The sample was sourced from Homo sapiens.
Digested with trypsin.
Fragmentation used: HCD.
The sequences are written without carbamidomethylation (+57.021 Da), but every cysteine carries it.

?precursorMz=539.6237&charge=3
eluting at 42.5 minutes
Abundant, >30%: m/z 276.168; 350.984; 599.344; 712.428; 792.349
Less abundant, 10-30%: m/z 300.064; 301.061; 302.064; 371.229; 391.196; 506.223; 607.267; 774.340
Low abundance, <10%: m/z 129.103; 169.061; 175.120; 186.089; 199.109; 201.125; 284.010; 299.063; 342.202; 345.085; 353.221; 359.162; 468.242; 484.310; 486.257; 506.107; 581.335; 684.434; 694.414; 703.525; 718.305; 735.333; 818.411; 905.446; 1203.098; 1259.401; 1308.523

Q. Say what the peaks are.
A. {"y1": 175.120, "int(GQ)": 186.089, "y2": 276.168, "int(IDL)": 342.202, "b3-H2O": 353.221, "y6-H2O^2+": 359.162, "b3": 371.229, "y3": 391.196, "b4-H2O": 468.242, "b4": 486.257, "y4": 506.223, "b5-H2O": 581.335, "b5": 599.344, "y5": 607.267, "a6": 684.434, "b6-H2O": 694.414, "b6": 712.428, "y6-NH3": 718.305, "y6": 735.333, "y7-H2O": 774.340, "y7": 792.349, "y8": 905.446}

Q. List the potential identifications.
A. {"KEIDLLLGQTDDTR": 0.99}